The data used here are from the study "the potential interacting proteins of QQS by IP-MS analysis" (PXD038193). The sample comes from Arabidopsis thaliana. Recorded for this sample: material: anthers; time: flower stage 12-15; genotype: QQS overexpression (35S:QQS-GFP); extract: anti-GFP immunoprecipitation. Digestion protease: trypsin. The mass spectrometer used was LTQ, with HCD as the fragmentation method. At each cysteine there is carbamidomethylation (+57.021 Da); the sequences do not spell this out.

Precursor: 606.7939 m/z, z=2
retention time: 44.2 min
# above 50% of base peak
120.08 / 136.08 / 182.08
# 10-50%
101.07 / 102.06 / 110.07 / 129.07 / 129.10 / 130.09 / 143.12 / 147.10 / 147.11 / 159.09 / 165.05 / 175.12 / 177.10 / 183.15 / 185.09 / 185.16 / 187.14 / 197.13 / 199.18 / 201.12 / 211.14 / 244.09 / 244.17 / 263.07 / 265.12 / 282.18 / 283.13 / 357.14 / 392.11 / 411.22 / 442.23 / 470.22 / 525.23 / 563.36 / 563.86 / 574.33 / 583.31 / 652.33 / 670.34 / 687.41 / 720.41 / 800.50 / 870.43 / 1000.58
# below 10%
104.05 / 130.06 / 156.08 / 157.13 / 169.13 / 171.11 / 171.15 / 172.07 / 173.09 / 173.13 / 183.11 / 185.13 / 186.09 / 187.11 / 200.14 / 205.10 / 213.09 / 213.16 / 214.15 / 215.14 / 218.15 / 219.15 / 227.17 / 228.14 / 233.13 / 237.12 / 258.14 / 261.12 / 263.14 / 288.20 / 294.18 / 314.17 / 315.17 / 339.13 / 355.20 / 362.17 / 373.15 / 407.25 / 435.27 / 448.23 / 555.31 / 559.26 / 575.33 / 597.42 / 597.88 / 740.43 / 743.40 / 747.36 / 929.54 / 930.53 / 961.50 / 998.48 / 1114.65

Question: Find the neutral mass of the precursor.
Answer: With 1.00728 as the proton mass, (m/z − 1.00728) × 2 = 1211.573 Da.

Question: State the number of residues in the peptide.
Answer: 11 residues in total.

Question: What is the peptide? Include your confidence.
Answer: DPSGILSPYTY, 0.99

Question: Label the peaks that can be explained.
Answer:
- 182.08: y1
- 283.13: y2
- 213.09: b2
- 357.14: b4
- 470.22: b5
- 583.31: b6
- 670.34: b7
- 265.12: y2-H2O
- 525.23: y4-H2O
- 339.13: b4-H2O
- 652.33: b7-H2O
- 185.09: a2
- 442.23: a5
- 555.31: a6
- 258.14: internal-SGI
- 355.20: internal-PSGI
- 362.17: internal-PYT
- 136.08: imm(Y)

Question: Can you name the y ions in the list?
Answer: y1 and y2.

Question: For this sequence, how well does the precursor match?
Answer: Calculated m/z: 606.7928; error: +1.8 ppm.